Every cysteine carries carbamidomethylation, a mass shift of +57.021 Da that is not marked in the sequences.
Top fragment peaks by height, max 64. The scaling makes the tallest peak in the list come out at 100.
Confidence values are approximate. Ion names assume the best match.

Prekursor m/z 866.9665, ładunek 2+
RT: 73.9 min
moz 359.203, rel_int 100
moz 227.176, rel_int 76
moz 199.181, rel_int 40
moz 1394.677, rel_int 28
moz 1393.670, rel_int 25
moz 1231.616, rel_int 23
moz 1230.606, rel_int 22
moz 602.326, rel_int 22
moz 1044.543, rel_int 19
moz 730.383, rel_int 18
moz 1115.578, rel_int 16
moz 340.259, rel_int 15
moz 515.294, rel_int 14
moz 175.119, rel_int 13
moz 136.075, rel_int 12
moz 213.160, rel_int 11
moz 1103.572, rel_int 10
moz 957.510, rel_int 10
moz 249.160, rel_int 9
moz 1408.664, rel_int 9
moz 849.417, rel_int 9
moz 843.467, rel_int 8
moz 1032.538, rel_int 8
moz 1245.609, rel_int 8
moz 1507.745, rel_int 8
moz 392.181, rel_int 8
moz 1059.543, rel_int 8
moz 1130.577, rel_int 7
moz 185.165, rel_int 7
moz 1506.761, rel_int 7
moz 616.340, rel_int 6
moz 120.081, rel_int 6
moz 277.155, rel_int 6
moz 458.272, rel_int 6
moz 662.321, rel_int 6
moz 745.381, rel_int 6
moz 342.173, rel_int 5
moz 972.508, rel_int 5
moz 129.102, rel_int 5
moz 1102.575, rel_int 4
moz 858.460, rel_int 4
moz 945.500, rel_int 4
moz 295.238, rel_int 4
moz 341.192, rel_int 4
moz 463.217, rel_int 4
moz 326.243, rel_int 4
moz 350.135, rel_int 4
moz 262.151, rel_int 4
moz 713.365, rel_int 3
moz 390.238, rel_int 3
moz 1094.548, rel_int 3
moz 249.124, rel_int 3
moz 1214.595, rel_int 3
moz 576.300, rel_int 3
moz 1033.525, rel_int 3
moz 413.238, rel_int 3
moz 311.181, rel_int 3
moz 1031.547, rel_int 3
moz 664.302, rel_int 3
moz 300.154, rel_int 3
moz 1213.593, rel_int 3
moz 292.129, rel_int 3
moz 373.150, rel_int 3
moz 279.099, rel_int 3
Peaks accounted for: y1 (175.119), y2 (262.151), y3 (359.203), y4 (458.272), y5 (515.294), y6 (602.326), y7 (730.383), y8 (843.467), y9 (957.510), y10 (1044.543), y11 (1115.578), y12 (1230.606), y13 (1393.670), y14 (1506.761), b2 (227.176), b3 (340.259), y3-H2O (341.192), a2 (199.181), internal IY-CO (249.160), internal IY (277.155), internal YS(fo) (279.099), internal YS(fo)A (350.135), internal LIY (390.238), internal IYS(fo) (392.181), internal IYS(fo)A (463.217), Imm-Y (136.075), y12+i (1231.616), y13+i (1394.677)
Call: LLIYS(fo)ASNLQSGVPSR
Assignment confidence: 0.90
Modified residues: formylation on S5
Share of listed intensity explained: 74%
Cleavages seen: 14 of 15
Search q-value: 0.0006
Protein match: Probable non-functional immunoglobulinn kappa variable 1-37 (IGKV1-37, A0A075B6S9)
Residues: 68-83
Residues whose order the peaks leave open: none

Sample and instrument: The sample was taken from Homo sapiens. Sample details: material: wound fluid; clinical group: fingertip amputation wound; treatment: silicone finger cap. Enzyme: trypsin. The mass spectrometer was Q Exactive HF.